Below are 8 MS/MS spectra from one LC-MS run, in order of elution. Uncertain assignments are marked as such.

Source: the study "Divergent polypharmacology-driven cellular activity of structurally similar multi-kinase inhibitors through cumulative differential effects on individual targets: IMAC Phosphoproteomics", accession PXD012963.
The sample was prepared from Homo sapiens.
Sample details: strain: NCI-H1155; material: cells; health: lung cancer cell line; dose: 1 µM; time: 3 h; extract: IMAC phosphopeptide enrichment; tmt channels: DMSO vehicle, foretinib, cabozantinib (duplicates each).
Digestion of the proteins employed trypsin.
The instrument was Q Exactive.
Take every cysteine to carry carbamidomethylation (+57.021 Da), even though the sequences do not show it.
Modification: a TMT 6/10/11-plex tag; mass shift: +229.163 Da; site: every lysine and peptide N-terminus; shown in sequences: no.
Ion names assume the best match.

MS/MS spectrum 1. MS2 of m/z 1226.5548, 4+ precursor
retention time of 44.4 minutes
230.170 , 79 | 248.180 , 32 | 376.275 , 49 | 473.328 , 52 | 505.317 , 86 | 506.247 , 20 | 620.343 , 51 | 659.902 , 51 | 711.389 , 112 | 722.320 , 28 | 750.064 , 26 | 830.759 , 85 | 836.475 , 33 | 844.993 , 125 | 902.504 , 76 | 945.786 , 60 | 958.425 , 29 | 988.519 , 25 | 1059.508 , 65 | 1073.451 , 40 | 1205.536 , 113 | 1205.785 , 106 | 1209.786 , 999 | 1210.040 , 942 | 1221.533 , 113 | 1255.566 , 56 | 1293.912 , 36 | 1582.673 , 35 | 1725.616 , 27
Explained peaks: 376.28 y1+ +K; 505.32 y2+ +E; 620.34 y3+ +D; 659.90 y7++; 844.99 y10++ +QLE; 902.50 y11++ +D; 711.39 y14+++ +RGD; 830.76 y17+++ +NED; 945.79 y20+++ +DDD; 1059.51 y23+++ +LLD; 506.25 b2+ +M[+15.9949]E; 722.32 b4+ +SE; 836.48 y10-NH3++; 958.43 b8-CH4SO+; 1073.45 b9-CH4SO+; 230.17 tag ion
Likeliest peptide: M[+15.9949]ESEGGADDSAEEGDLLDDDDNEDRGDDQLELIKDDEK with an M+2 precursor - 0.65; alternatively M[+15.9949]ESEGGADDSAEEGDLLDDDDN[+0.9840]EDRGDDQLELIKDDEK with an M+1 precursor - 0.20
A deamidated peptide is hard to tell from a heavier isotope of the unmodified one.

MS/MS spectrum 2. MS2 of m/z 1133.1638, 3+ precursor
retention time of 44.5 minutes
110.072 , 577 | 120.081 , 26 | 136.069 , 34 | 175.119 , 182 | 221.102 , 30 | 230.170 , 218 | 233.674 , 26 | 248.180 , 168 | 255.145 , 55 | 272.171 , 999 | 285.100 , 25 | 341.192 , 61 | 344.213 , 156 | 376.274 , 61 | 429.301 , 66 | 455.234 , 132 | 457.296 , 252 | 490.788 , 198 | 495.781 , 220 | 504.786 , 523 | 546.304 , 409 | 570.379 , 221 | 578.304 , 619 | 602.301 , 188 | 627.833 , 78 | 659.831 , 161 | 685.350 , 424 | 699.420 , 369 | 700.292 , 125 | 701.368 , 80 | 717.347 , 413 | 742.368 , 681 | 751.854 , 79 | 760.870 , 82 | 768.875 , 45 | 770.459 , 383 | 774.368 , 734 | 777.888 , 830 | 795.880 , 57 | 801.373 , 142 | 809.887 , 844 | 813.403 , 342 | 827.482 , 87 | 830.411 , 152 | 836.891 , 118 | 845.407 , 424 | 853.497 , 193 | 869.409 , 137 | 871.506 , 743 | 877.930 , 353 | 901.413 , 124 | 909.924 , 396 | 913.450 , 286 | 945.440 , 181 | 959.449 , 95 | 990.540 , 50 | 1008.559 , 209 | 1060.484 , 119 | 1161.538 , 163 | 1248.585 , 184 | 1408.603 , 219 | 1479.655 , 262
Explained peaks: 175.12 y1+ +R; 272.17 y2+ +P; 344.21 b1+ +N; 457.30 b2+ +I; 570.38 b3+ +I; 699.42 b4+ +E; 770.46 b5+ +A; 871.51 b6+ +T; 1008.56 b7+ +H; 504.79 b7++; 578.30 b8++ +M[+15.9949]; 659.83 b9++ +Y; 717.35 b10++ +D; 774.37 b11++ +N; 809.89 b12++ +A; 845.41 b13++ +A; 909.92 b14++ +E; 945.44 b15++ +A; 255.15 y2-NH3+; 341.19 y3-H3PO4+; 455.23 y4-H3PO4+; 602.30 y5-H3PO4+; 701.37 y6-H3PO4+; 830.41 y7-H3PO4+; 959.45 y8-H3PO4+; 1248.59 y11-H3PO4+; 1408.60 y12-H3PO4+; 1479.66 y13-H3PO4+; 853.50 b6-H2O+; 495.78 b7-H2O++; 801.37 b12-NH3++; 836.89 b13-NH3++; 901.41 b14-NH3++; 429.30 a2+; 285.10 internal HM[+15.9949]; 110.07 immonium H; 120.08 immonium F; 230.17 tag ion
Likeliest peptide: NIIEATHM[+15.9949]YDNAAEACSTTEEVFNS[+79.9663]PR with an M+2 precursor - 0.99

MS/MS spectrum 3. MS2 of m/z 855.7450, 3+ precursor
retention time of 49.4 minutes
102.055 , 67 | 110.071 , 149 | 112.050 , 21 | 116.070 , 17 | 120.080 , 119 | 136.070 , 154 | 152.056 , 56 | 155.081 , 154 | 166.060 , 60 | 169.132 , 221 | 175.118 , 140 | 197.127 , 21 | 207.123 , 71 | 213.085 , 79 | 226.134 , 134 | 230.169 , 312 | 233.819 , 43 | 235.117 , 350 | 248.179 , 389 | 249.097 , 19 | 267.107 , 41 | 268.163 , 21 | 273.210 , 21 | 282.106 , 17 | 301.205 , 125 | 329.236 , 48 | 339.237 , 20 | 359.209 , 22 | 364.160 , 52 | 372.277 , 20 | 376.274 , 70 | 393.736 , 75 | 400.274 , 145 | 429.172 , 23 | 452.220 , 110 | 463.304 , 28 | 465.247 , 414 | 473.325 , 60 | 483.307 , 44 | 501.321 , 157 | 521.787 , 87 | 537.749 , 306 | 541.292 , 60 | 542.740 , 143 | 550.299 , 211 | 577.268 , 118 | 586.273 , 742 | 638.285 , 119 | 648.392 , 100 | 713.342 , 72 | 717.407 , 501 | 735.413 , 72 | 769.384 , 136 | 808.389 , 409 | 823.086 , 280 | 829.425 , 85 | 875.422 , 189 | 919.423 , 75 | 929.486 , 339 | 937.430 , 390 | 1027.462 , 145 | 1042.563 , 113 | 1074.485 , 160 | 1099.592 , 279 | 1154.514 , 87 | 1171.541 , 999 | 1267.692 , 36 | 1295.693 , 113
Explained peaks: 175.12 y1+ +R; 452.22 y3+ +YN; 638.29 y5+ +GE; 808.39 y7+ +GL; 937.43 y8+ +E; 1074.49 y9+ +H; 537.75 y9++; 1171.54 y10+ +P; 586.27 y10++; 769.38 y14++; 875.42 y16++ +PD; 301.21 b1+ +A; 400.27 b2+ +V; 501.32 b3+ +T; 648.39 b4+ +F; 1027.46 b7+ +S[+79.9663]PD; 919.42 y8-H2O+; 1154.51 y10-NH3+; 577.27 y10-H2O++; 483.31 b3-H2O+; 717.41 b5-H3PO4+; 929.49 b7-H3PO4+; 1042.56 b8-H3PO4+; 1099.59 b9-H3PO4+; 273.21 a1+; 372.28 a2+; 473.33 a3+; 155.08 internal GP; 169.13 internal PV-CO; 197.13 internal PV; 207.12 internal PH-CO; 213.09 internal PD; 235.12 internal PH; 249.10 internal HE-H2O; 267.11 internal HE; 268.16 internal LGP; 364.16 internal PHE; 102.06 immonium E; 110.07 immonium H; 120.08 immonium F; 230.17 tag ion
Likeliest peptide: AVTFS[+79.9663]PDLGPVPHEGLGEYNR with an M+1 precursor - 0.99

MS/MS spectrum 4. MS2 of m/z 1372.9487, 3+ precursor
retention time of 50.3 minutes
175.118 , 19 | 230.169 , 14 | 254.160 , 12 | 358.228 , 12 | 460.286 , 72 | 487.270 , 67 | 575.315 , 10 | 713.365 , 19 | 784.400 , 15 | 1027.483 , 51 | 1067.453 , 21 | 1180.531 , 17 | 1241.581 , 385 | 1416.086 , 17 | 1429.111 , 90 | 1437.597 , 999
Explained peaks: 175.12 y1+ +R; 460.29 y4+ +ATL; 575.32 y5+ +D; 358.23 b2+ +GA; 487.27 b3+ +E; 713.37 b5+ +PE; 784.40 b6+ +A; 1027.48 b8+ +QD; 1241.58 b10+ +VD; 1429.11 y23-NH3++; 254.16 internal PR; 230.17 tag ion
Likeliest peptide: GAEPEAQDVDPRPEAEEEELPWCCICNEDATLR with an M+2 precursor - 0.80; alternatively GAEPEAQDVDPRPEAEEEELPWCCICN[+0.9840]EDATLR with an M+1 precursor - 0.10
A deamidated peptide is hard to tell from a heavier isotope of the unmodified one.

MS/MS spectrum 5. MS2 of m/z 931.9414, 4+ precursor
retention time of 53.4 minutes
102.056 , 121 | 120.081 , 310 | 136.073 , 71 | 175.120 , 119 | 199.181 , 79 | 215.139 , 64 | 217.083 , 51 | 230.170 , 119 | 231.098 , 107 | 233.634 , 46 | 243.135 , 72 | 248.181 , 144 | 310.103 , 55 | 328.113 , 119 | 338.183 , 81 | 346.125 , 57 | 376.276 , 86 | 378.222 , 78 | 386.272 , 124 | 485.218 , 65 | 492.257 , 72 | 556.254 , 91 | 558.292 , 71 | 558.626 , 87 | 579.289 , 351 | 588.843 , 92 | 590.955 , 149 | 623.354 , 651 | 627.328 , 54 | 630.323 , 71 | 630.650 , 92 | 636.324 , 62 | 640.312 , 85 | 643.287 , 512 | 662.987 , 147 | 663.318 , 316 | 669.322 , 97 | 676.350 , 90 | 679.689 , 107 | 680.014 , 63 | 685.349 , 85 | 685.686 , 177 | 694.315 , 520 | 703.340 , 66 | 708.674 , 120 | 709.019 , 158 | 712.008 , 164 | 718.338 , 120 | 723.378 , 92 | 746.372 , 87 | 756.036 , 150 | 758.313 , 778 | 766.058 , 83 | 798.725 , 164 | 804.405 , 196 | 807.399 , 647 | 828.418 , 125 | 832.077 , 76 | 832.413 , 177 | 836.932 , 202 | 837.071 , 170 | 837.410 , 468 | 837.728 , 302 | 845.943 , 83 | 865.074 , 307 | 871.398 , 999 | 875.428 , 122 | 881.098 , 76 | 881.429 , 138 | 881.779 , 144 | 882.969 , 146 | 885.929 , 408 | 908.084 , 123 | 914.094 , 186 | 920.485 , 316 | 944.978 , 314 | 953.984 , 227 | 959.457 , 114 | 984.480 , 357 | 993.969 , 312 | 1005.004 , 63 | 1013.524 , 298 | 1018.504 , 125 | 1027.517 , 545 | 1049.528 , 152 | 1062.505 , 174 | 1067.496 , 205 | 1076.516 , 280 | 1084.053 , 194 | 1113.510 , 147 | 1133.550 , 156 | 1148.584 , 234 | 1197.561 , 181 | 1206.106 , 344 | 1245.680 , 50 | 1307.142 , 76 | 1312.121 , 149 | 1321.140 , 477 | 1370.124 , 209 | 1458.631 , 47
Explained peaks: 175.12 y1+ +R; 338.18 y2+ +Y; 485.22 y3+ +M[+15.9949]; 556.25 y4+ +A; 643.29 y5+ +S; 758.31 y6+ +D; 871.40 y7+ +L; 984.48 y8+ +I; 1113.51 y9+ +E; 1458.63 y12+ +EDT; 386.27 b1+ +R; 378.22 b5++; 588.84 b9++; 828.42 b13++; 885.93 b14++ +D; 590.96 b14+++; 959.46 b15++ +F; 1076.52 b17++ +SF; 1197.56 b19++ +IE; 798.73 b19+++; 837.07 b20+++ +D; 1370.12 b22++ +TE; 492.26 y4-CH4SO+; 579.29 y5-CH4SO+; 694.32 y6-CH4SO+; 807.40 y7-CH4SO+; 920.49 y8-CH4SO+; 1049.53 y9-CH4SO+; 623.35 b10-H3PO4++; 836.93 b14-H3PO4++; 953.98 b16-H3PO4++; 993.97 b16-H2O++; 1027.52 b17-H3PO4++; 1067.50 b17-H2O++; 1084.05 b18-H3PO4++; 1148.58 b19-H3PO4++; 1206.11 b20-H3PO4++; 1321.14 b22-H3PO4++; 215.14 internal IE-CO; 217.08 internal DT; 231.10 internal TE; 243.14 internal IE; 328.11 internal EDT-H2O; 346.13 internal EDT; 102.06 immonium E; 120.08 immonium F; 230.17 tag ion; 837.41 b20+++ 13C
Likeliest peptide: RPSQGPPARS[+79.9663]PSQDFSFIEDTEILDSAM[+15.9949]YR with an M+2 precursor - 0.98

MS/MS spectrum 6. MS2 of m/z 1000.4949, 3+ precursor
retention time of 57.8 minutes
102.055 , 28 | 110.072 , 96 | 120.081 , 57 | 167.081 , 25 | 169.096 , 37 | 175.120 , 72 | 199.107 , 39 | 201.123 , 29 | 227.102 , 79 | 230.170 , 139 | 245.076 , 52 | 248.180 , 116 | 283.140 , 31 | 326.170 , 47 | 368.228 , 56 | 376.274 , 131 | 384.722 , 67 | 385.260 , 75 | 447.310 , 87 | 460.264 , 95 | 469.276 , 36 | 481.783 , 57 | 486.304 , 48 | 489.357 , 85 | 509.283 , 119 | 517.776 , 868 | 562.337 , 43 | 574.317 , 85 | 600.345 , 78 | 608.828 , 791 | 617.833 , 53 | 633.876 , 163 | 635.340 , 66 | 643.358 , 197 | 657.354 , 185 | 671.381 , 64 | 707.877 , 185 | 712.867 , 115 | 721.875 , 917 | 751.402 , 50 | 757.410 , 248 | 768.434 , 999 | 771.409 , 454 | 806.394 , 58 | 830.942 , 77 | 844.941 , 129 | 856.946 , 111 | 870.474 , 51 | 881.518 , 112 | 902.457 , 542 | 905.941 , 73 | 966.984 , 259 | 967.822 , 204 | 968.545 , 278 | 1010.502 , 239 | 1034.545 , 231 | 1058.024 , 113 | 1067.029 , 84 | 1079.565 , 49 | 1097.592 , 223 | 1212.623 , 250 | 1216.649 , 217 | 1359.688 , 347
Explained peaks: 175.12 y1+ +R; 486.30 y4+ +TPL; 600.35 y5+ +N; 671.38 y6+ +A; 768.43 y7+ +P; 384.72 y7++; 881.52 y8+ +L; 968.55 y9+ +S; 1097.59 y10+ +E; 1212.62 y11+ +D; 1359.69 y12+ +F; 460.26 b6++; 1034.55 b7+ +D; 517.78 b7++; 574.32 b8++ +L; 368.23 y3-NH3+; 469.28 y4-NH3+; 751.40 y7-NH3+; 1216.65 b9-H3PO4+; 608.83 b9-H3PO4++; 657.35 b10-H3PO4++; 721.88 b11-H3PO4++; 771.41 b12-H3PO4++; 844.94 b13-H3PO4++; 902.46 b14-H3PO4++; 966.98 b15-H3PO4++; 1010.50 b16-H3PO4++; 1067.03 b17-H3PO4++; 169.10 internal PA; 199.11 internal TP; 201.12 internal VT; 227.10 internal PE; 245.08 internal ED; 283.14 internal PAN; 326.17 internal PEV; 102.06 immonium E; 120.08 immonium F; 230.17 tag ion
Likeliest peptide: RVTFGEDLS[+79.9663]PEVFDESLPANTPLR with an M+1 precursor - 0.99

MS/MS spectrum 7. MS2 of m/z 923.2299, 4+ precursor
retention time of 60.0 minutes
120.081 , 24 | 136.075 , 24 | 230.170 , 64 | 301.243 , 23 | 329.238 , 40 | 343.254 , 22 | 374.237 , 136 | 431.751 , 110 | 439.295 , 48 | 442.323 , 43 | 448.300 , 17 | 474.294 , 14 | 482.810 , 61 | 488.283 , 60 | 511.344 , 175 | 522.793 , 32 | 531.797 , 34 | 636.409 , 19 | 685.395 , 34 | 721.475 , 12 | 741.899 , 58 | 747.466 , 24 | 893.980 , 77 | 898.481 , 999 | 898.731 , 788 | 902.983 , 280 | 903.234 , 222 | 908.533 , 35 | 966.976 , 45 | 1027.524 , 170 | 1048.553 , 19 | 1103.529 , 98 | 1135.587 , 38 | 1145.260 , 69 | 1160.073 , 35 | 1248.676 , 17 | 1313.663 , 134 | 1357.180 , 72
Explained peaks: 747.47 y5+; 374.24 y5++; 431.75 y6++ +D; 1048.55 y8+ +AD; 1135.59 y9+ +S; 1248.68 y10+ +L; 741.90 y12++ +SF; 966.98 y16++; 1103.53 y19++ +GSE; 1160.07 y20++ +I; 1313.66 y23++ +PPL; 1357.18 y24++ +S; 329.24 b1+ +V; 442.32 b2+ +L; 488.28 b6++; 531.80 b7++ +S; 685.40 b10++ +PPL; 511.34 b3-H3PO4+; 721.48 b5-H3PO4+; 439.30 b6-H3PO4++; 482.81 b7-H3PO4++; 522.79 b7-H2O++; 636.41 b10-H3PO4++; 908.53 b16-H3PO4++; 301.24 a1+; 120.08 immonium F; 136.08 immonium Y; 230.17 tag ion
Likeliest peptide: VLS[+79.9663]PLRSPPLIGSESAYESFLSADDKASGR with an M+2 precursor - 0.99

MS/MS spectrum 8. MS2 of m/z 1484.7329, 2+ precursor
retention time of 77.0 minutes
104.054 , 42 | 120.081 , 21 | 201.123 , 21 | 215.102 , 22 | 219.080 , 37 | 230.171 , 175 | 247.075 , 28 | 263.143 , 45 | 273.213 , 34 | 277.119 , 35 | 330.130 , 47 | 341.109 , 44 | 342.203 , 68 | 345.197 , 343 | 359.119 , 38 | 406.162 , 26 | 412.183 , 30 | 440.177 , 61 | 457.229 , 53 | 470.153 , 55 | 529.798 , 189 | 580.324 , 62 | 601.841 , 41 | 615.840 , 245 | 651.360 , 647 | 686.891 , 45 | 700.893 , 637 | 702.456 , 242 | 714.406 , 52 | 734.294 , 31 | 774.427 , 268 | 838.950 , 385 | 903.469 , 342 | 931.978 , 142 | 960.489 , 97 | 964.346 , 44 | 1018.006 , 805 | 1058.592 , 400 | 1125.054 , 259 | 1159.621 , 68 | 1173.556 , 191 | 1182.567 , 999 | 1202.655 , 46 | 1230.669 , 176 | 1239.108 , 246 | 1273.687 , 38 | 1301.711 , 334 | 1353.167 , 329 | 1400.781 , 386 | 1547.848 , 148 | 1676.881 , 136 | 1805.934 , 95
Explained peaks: 263.14 y2+ +MI; 345.20 b1+ +D; 702.46 b2+ +K; 1058.59 b6+; 1230.67 b8+ +TA; 1301.71 b9+ +A; 1400.78 b10+ +V; 1547.85 b11+ +F; 1676.88 b12+ +E; 838.95 b12++; 1805.93 b13+ +E; 903.47 b13++; 931.98 b14++ +G; 960.49 b15++ +G; 1018.01 b16++ +D; 1125.05 b18++ +VD; 1182.57 b19++ +D; 1239.11 b20++ +L; 1353.17 b22++ +LD; 1173.56 b19-H2O++; 215.10 internal DV; 219.08 internal DM-CO; 247.08 internal DM; 277.12 internal FE; 330.13 internal DVD; 342.20 internal DLL; 359.12 internal EGGD; 406.16 internal FEE; 457.23 internal DDLL; 104.05 immonium M; 120.08 immonium F; 230.17 tag ion
Likeliest peptide: DKPSGDTAAVFEEGGDVDDLLDMI with an M+1 precursor - 0.99